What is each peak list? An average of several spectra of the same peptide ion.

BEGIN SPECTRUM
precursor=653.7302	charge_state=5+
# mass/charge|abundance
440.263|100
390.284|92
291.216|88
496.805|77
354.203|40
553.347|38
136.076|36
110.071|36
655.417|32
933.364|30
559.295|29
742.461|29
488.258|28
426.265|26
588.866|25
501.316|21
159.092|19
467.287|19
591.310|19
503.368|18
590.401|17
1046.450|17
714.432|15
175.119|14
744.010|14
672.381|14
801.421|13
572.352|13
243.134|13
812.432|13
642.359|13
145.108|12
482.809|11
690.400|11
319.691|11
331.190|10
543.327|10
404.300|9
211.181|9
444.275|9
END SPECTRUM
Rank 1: [iTRAQ4plex]-WIM[Oxidation]PNYWYHYFTHFTVSSGPSIVK[iTRAQ4plex]
Conf.: fairly confident
PTMs: an iTRAQ 4-plex tag on the N-terminus, oxidation on M3 and an iTRAQ 4-plex tag on K24; Theoretical neutral mass: 3263.6146 Da; Matched intensity: 36%; From protein: Glideosome-associated protein 50 (GAP50, Q8I2X3); Position in protein: 144-167; Taxon: Plasmodium falciparum
Assigned peaks:
110.071,imm. H
136.076,imm. Y
145.108,whole tag
159.092,imm. W
291.216,y1
331.190,b1
390.284,y2
426.265,b2-18
444.275,b2
503.368,y3
590.401,y4
591.310,b3

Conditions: Taxon: Plasmodium falciparum. MS/MS fragmentation: HCD.